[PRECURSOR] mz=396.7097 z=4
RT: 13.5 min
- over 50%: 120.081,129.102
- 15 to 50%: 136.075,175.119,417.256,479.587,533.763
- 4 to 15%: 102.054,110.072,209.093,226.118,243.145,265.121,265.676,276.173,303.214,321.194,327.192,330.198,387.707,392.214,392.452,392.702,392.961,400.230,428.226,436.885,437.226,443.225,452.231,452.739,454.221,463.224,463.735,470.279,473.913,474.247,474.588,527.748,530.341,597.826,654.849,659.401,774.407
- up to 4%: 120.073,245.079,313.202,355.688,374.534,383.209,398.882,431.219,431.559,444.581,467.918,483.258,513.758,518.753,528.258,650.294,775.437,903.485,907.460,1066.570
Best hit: FKNKYEDEINKR - 0.99
PTMs: none; Molecular formula: C70H110N20O22; Calculated monoisotopic mass: 1582.8104 Da; Explained intensity: 63%; Stretches of unproven order: none
Peak identities: 175.119 y1; 303.214 y2; 417.256 y3; 530.341 y4; 265.676 y4++; 330.198 y5++; 774.407 y6; 387.707 y6++; 452.231 y7++; 533.763 y8++; 398.882 y9+++; 436.885 y10+++; 479.587 y11+++; 276.173 b2; 463.224 b7++; 527.748 b8++; 400.230 y3-NH3; 321.194 y5-H2O++; 443.225 y7-H2O++; 454.221 b7-H2O++; 392.214 parent-H2O++++; 392.452 parent-NH3++++; 243.145 internal KN; 102.054 immonium E; 120.081 immonium F; 136.075 immonium Y; 392.702 parent-NH3++++ iso1

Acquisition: The sample comes from Homo sapiens. MS2 fragmentation method: HCD.